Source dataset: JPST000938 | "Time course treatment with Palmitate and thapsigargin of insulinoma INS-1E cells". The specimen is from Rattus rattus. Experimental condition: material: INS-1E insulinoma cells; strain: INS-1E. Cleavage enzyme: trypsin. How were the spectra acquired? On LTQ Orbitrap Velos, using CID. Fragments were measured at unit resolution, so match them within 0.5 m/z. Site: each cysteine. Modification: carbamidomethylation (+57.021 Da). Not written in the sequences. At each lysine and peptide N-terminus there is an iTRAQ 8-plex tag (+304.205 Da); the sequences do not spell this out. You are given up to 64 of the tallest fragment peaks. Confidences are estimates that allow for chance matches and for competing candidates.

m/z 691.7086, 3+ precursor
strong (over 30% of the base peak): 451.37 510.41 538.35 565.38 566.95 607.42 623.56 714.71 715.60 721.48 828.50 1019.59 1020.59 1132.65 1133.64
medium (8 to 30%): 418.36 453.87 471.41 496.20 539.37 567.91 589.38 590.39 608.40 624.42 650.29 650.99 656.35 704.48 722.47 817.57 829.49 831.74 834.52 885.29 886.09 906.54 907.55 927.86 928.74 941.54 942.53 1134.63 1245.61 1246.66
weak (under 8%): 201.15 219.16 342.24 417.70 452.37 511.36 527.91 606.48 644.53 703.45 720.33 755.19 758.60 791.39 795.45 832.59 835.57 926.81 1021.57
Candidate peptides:
1. TEVPPLLLILDRCDD (0.80)
2. DCASPALDAM[Oxidation]LRK as its M+1 isotope (0.10)
Precursor neutral mass: 2072.104 Da
Fragment matches (first sequence): y9^2+ (566.95), y8 (1019.59), y9 (1132.65), y10^2+ (623.56), y8^2+ (510.41), y4 (565.38), y8 isotope (1020.59), b5 (828.50), y9 isotope (1133.64), y7 (906.54), b6 (941.54), y14^2+ (834.52), b6^2+ (471.41), y10 (1245.61), y7^2+ (453.87), b5 isotope (829.49), b6 isotope (942.53), y7 isotope (907.55), y10 isotope (1246.66), b11^2+ (755.19), a3 (606.48), b7^2+ (527.91), a4 (703.45), y12^2+ (720.33)